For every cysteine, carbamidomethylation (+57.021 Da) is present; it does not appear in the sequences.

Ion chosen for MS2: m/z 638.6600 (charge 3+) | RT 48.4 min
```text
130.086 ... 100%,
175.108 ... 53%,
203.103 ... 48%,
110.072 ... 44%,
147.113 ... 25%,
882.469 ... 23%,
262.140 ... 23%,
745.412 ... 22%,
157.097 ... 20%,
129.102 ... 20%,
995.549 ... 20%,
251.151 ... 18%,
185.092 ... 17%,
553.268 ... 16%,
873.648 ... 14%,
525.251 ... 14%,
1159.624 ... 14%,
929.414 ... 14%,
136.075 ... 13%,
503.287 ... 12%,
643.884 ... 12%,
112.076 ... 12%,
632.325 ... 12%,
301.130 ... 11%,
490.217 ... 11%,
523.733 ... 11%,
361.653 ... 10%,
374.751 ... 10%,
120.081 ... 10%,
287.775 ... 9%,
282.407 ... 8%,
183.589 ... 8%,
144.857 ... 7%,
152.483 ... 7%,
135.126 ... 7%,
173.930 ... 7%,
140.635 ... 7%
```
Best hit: TTSN(deam)TLHYIHIEQLDK, fairly confident, 85%; or TTSNTLHYIHIEQLDK selected as M+1, doubtful, 10%
The extra dalton could be deamidation or an isotope peak.
PTMs: deamidation on N4
Precursor error: +2.7 ppm
Protein: E3 ubiquitin-protein ligase HUWE1 (HUWE1, Q7Z6Z7)
Residues: 216-231
Precursor neutral mass: 1912.958 Da
Order not fixed by the main ion series: S3-Y8, Q13-L14
Labelled peaks, taking the likeliest candidate:
- 110.072: Imm-H
- 129.102: y1-18
- 130.086: y1-17
- 136.075: Imm-Y
- 147.113: y1
- 175.108: a2
- 185.092: b2-18
- 203.103: b2
- 251.151: int. LH
- 262.140: y2
- 301.130: int. HY
- 503.287: y4
- 632.325: y5
- 745.412: y6
- 882.469: y7
- 995.549: y8

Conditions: The specimen is from Homo sapiens. The enzyme used for digestion was trypsin. Fragmentation technique: HCD.